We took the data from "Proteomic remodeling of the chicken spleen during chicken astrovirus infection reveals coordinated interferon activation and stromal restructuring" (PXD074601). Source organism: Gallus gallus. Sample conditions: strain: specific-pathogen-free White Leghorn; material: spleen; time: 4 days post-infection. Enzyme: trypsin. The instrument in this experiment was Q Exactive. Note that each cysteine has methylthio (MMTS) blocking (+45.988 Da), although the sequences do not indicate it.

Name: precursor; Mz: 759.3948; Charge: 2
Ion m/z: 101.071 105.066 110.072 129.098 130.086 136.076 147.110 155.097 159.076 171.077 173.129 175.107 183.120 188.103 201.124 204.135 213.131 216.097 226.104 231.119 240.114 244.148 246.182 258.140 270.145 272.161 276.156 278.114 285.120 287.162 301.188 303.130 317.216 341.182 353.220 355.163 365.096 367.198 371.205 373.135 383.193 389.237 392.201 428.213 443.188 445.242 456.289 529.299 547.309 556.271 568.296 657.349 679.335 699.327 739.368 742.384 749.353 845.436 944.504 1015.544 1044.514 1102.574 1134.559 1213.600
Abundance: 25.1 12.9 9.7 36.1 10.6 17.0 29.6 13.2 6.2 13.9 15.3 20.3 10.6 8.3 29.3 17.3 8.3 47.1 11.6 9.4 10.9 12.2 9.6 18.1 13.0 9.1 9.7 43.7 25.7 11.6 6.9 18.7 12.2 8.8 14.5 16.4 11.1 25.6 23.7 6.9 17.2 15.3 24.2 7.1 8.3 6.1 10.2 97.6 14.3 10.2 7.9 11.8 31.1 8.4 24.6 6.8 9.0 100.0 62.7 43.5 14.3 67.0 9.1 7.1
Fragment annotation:
mz,ion
246.182,y(2)
317.216,y(3)
529.299,y(5)
845.436,y(8)
944.504,y(9)
1015.544,y(10)
1102.574,y(11)
201.124,b(2)
130.086,y(1)-NH3
1213.600,y(12)-NH3
270.145,b(3)-H2O
556.271,b(6)-H2O
173.129,a(2)
285.120,SSQ-H2O internal
303.130,SSQ internal
383.193,PDAV internal
101.071,Imm-Q
Top hit: LSSQSAVSTQPDAVK - 0.99
PTMs: none | Elemental formula: C63H108N18O25 | Calculated monoisotopic mass: 1516.7733 Da | Bonds covered: 8 of 14 | Source protein: Microtubule actin crosslinking factor 1 (MACF1, A0A8V0Z4R2) | Protein positions: 4594-4608 | Measured neutral mass: 1516.775 Da | Order not fixed by the main ion series: L1-S2, S3-Q4, S8-Q10, P11-D12, V14-K15